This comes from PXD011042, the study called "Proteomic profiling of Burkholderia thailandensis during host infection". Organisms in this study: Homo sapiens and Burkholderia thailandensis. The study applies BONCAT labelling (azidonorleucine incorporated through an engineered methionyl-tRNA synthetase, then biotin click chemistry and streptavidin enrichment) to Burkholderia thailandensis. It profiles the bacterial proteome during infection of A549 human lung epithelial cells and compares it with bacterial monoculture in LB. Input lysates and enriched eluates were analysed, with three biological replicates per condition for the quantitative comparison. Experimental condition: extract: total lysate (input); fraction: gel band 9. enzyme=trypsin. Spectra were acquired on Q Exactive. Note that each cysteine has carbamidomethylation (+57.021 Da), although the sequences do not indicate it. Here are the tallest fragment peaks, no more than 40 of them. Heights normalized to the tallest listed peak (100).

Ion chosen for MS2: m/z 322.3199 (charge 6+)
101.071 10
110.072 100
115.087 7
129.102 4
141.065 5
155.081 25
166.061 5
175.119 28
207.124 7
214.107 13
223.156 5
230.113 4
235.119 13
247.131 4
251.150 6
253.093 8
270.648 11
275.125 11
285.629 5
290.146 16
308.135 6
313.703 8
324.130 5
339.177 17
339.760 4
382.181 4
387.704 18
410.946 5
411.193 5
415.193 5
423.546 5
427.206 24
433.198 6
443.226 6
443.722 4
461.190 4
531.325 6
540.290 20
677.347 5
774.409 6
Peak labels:
| m/z | ion |
|---|---|
| 101.07 | Q immonium |
| 110.07 | H immonium |
| 175.12 | y1+ |
| 207.12 | int(PH-CO) |
| 214.11 | y3++ |
| 223.16 | int(HL-CO) |
| 230.11 | int(QT) |
| 235.12 | int(PH) |
| 247.13 | int(HH-CO) |
| 251.15 | int(HL) |
| 253.09 | int(DH) |
| 270.65 | y4++ |
| 275.13 | int(HH) |
| 290.15 | y2+ |
| 324.13 | int(ADH) |
| 339.18 | y5++ |
| 387.70 | y6++ |
| 423.55 | y10+++ |
| 427.21 | y3+ |
| 461.19 | int(ADHH) |
| 540.29 | y4+ |
| 677.35 | y5+ |
| 774.41 | y6+ |
Likeliest peptide: EAADHHHQTQPHLHDR
Chance of being right: 90%
PTMs: none
Monoisotopic mass: 1927.8786 Da
Cleavages seen: 7 of 15
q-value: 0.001
Source protein: Biopolymer transport protein ExbB (C7S16_5175, A0AAW9CLG3)
Location: 90-105